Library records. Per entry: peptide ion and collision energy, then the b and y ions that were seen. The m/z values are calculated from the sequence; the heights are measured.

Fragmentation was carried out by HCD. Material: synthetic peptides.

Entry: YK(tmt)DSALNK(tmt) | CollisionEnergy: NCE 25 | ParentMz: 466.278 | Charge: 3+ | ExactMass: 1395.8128
245.663 : 3% [y2 2+]
261.168 : 1% [b2 2+]
302.205 : 14% [y3 2+]
318.681 : 7% [b3 2+]
337.724 : 2% [y4 2+]
362.197 : 8% [b4 2+]
376.276 : 34% [y1]
397.716 : 14% [b5 2+]
454.258 : 8% [b6 2+]
490.319 : 100% [y2]
511.279 : 3% [b7 2+]
521.328 : 14% [b2]
603.403 : 44% [y3]
617.382 : 2% [y7 2+]
636.355 : 15% [b3]
674.440 : 11% [y4]
723.387 : 9% [b4]
761.472 : 1% [y5]
794.425 : 36% [b5]
876.499 : 1% [y6]
907.509 : 3% [b6]

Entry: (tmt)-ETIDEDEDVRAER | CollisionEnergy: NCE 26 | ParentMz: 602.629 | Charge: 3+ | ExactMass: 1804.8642
175.119 : 10% [y1]
315.688 : 100% [y5 2+]
359.213 : 1% [b1]
373.201 : 8% [y6 2+]
375.199 : 1% [y3]
437.723 : 51% [y7 2+]
460.260 : 1% [b2]
495.236 : 13% [y8 2+]
559.757 : 44% [y9 2+]
573.345 : 5% [b3]
688.371 : 20% [b4]
716.344 : 1% [b10 2+]
724.337 : 5% [y12 2+]
751.862 : 2% [b11 2+]
816.384 : 31% [b12 2+]
817.414 : 7% [b5]
932.441 : 23% [b6]
1061.484 : 1% [b7]
1176.511 : 39% [b8]

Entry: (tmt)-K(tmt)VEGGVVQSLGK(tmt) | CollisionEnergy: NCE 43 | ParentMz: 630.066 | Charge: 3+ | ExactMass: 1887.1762
294.218 : 11% [b1 2+]
343.752 : 6% [b2 2+]
376.276 : 19% [y1]
408.273 : 25% [b3 2+]
433.297 : 76% [y2]
436.784 : 18% [b4 2+]
465.295 : 100% [b5 2+]
514.829 : 58% [b6 2+]
546.381 : 25% [y3]
564.363 : 23% [b7 2+]
587.428 : 15% [b1]
628.392 : 13% [b8 2+]
633.413 : 42% [y4]
671.908 : 3% [b9 2+]
686.497 : 4% [b2]
761.472 : 14% [y5]
815.539 : 7% [b3]
860.540 : 6% [y6]
872.561 : 6% [b4]
929.582 : 19% [b5]
1028.651 : 10% [b6]
1073.652 : 1% [y9]
1127.719 : 4% [b7]
1255.777 : 1% [b8]

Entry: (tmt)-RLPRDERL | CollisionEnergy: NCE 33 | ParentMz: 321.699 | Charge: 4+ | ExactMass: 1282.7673
132.102 : 9% [y1]
193.639 : 68% [b1 2+]
250.181 : 21% [b2 2+]
251.508 : 13% [b4 3+]
262.480 : 3% [y6 3+]
288.203 : 27% [y2]
289.850 : 76% [b5 3+]
298.708 : 9% [b3 2+]
332.864 : 16% [b6 3+]
344.690 : 6% [y5 2+]
376.758 : 6% [b4 2+]
384.898 : 4% [b7 3+]
386.271 : 11% [b1]
393.217 : 100% [y6 2+]
417.246 : 69% [y3]
434.272 : 6% [b5 2+]
449.759 : 21% [y7 2+]
498.793 : 22% [b6 2+]
532.273 : 25% [y4]
596.408 : 4% [b3]

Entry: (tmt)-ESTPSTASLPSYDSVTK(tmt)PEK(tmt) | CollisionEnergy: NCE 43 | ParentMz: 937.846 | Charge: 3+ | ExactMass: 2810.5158
359.213 : 48% [b1]
376.276 : 46% [y1]
446.245 : 54% [b2]
480.318 : 7% [y4 2+]
505.318 : 6% [y2]
530.842 : 10% [y5 2+]
547.292 : 80% [b3]
580.376 : 3% [y6 2+]
602.371 : 100% [y3]
623.892 : 15% [y7 2+]
731.377 : 18% [b5]
762.937 : 2% [y9 2+]
806.453 : 1% [y10 2+]
832.425 : 22% [b6]
854.980 : 7% [y11 2+]
903.462 : 20% [b7]
959.629 : 8% [y4]
990.494 : 30% [b8]
1060.677 : 10% [y5]
1103.578 : 9% [b9]
1159.745 : 2% [y6]
1246.777 : 4% [y7]
1361.804 : 2% [y8]
1708.952 : 2% [y11]

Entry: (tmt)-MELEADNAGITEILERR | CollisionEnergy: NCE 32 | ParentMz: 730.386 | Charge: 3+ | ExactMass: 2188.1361
166.114 : 38% [y2 2+]
175.119 : 33% [y1]
331.220 : 20% [y2]
343.719 : 22% [y5 2+]
361.211 : 10% [b1]
408.240 : 4% [y6 2+]
458.764 : 8% [y7 2+]
460.263 : 2% [y3]
490.253 : 14% [b2]
515.306 : 4% [y8 2+]
543.817 : 7% [y9 2+]
573.347 : 4% [y4]
579.336 : 8% [y10 2+]
603.337 : 14% [b3]
636.357 : 100% [y11 2+]
686.431 : 5% [y5]
693.870 : 4% [y12 2+]
729.389 : 28% [y13 2+]
732.380 : 28% [b4]
793.910 : 5% [y14 2+]
803.417 : 9% [b5]
815.473 : 3% [y6]
850.452 : 14% [y15 2+]
914.974 : 13% [y16 2+]
916.521 : 9% [y7]
918.444 : 41% [b6]
1008.019 : 21% [b16 2+]
1032.487 : 8% [b7]
1086.627 : 3% [y9]
1103.524 : 6% [b8]
1160.546 : 14% [b9]
1273.630 : 3% [b10]

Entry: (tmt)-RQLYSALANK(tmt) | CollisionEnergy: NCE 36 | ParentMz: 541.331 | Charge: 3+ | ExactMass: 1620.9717
193.639 : 3% [b1 2+]
245.663 : 2% [y2 2+]
257.669 : 8% [b2 2+]
281.182 : 2% [y3 2+]
314.211 : 7% [b3 2+]
337.724 : 2% [y4 2+]
376.276 : 31% [y1]
386.271 : 5% [b1]
395.742 : 16% [b4 2+]
416.758 : 2% [y6 2+]
439.258 : 40% [b5 2+]
474.777 : 63% [b6 2+]
490.319 : 69% [y2]
514.330 : 3% [b2]
531.319 : 50% [b7 2+]
554.832 : 2% [y8 2+]
561.356 : 100% [y3]
566.837 : 23% [b8 2+]
623.859 : 8% [b9 2+]
627.414 : 4% [b3]
674.440 : 31% [y4]
745.477 : 13% [y5]
790.477 : 6% [b4]
832.509 : 15% [y6]
877.509 : 10% [b5]
948.546 : 28% [b6]
995.572 : 3% [y7]
1061.630 : 10% [b7]
1108.656 : 2% [y8]
1132.668 : 5% [b8]
1236.715 : 2% [y9]
1246.711 : 4% [b9]

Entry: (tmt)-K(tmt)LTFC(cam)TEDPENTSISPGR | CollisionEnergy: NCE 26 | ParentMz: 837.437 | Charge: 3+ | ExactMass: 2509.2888
294.218 : 1% [b1 2+]
329.193 : 7% [y3]
350.760 : 2% [b2 2+]
401.284 : 4% [b3 2+]
416.225 : 8% [y4]
474.818 : 5% [b4 2+]
529.267 : 6% [y10 2+]
554.833 : 7% [b5 2+]
586.781 : 1% [y11 2+]
605.357 : 6% [b6 2+]
616.341 : 4% [y6]
669.878 : 13% [b7 2+]
717.389 : 2% [y7]
727.392 : 100% [b8 2+]
831.432 : 30% [y8]
840.439 : 7% [b10 2+]
897.461 : 3% [b11 2+]
947.985 : 3% [b12 2+]
960.474 : 1% [y9]
991.501 : 2% [b13 2+]
1048.043 : 2% [b14 2+]
1057.527 : 29% [y10]
1091.559 : 3% [b15 2+]
1172.554 : 3% [y11]
1301.597 : 1% [y12]
1402.645 : 1% [y13]
1453.776 : 2% [b8]

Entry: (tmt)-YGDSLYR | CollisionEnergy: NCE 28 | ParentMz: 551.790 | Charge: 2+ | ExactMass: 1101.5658
175.119 : 51% [y1]
338.182 : 3% [y2]
393.234 : 10% [b1]
450.255 : 2% [b2]
538.298 : 100% [y4]
565.282 : 97% [b3]
652.314 : 20% [b4]
653.325 : 8% [y5]
710.347 : 9% [y6]
765.398 : 39% [b5]
928.461 : 21% [b6]

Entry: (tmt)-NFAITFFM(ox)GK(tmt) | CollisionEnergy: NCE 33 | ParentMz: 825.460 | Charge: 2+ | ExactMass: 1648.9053
344.213 : 63% [b1]
376.276 : 36% [y1]
433.297 : 49% [y2]
491.282 : 66% [b2]
562.319 : 100% [b3]
580.333 : 12% [y3]
675.403 : 86% [b4]
727.401 : 15% [y4]
776.450 : 51% [b5]
874.469 : 14% [y5]
923.519 : 29% [b6]
975.517 : 28% [y6]
1070.587 : 18% [b7]
1088.601 : 12% [y7]
1159.638 : 9% [y8]
1217.623 : 4% [b8]
1306.707 : 6% [y9]

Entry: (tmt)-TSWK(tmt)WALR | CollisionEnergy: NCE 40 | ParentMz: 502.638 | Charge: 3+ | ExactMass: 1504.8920
175.119 : 100% [y1]
288.203 : 7% [y2]
331.218 : 13% [b1]
359.240 : 10% [y3]
418.250 : 14% [b2]
451.792 : 4% [y5 2+]
481.297 : 89% [b4 2+]
544.832 : 7% [y6 2+]
545.319 : 27% [y4]
574.337 : 47% [b5 2+]
588.348 : 27% [y7 2+]
604.329 : 10% [b3]
609.855 : 42% [b6 2+]
666.397 : 19% [b7 2+]
902.577 : 2% [y5]
1147.666 : 3% [b5]